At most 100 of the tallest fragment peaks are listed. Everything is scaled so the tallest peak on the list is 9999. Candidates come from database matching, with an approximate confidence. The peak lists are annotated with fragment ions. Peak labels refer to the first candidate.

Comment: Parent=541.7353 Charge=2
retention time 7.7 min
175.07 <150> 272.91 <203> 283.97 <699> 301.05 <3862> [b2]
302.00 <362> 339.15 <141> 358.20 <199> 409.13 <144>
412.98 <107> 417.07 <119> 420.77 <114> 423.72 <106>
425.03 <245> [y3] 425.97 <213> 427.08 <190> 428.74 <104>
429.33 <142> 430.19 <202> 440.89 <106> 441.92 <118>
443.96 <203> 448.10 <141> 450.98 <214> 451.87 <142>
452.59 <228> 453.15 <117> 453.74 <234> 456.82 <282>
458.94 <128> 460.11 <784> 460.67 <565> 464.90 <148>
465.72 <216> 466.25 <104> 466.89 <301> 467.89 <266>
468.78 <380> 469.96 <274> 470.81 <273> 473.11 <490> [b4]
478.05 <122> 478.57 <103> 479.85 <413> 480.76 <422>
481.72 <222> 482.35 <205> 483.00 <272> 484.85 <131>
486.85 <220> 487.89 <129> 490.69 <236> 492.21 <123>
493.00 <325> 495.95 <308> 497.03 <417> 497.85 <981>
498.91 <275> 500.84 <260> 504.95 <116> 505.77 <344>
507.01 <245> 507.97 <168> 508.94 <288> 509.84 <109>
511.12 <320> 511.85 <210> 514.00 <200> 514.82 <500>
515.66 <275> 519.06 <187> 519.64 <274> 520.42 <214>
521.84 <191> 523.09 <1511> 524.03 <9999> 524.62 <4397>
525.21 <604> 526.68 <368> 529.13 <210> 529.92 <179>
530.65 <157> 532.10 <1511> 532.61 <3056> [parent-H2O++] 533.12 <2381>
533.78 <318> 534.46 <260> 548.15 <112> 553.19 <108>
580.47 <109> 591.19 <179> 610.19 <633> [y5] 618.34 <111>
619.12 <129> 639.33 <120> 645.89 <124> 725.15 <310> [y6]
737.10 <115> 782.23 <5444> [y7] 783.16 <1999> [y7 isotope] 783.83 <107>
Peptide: YHGDGQSYR
Assignment confidence: 0.99
Formula: C46H63N15O16
Theoretical neutral mass: 1081.4577 Da
Error: -1.5 ppm
Backbone bonds with an ion: 4 of 8
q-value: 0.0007
Measured neutral mass: 1081.456 Da
Termini: one end was not made by the enzyme
Residues whose order the peaks leave open: Y1-H2, G5-Q6, S7-R9

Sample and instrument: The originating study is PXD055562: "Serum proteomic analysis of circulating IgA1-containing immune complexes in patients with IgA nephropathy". This sample is of Homo sapiens origin. Proteins were cut into peptides with trypsin. Spectrometer: LTQ Orbitrap Velos. Fragment masses are of low resolution, good to about 0.5 m/z.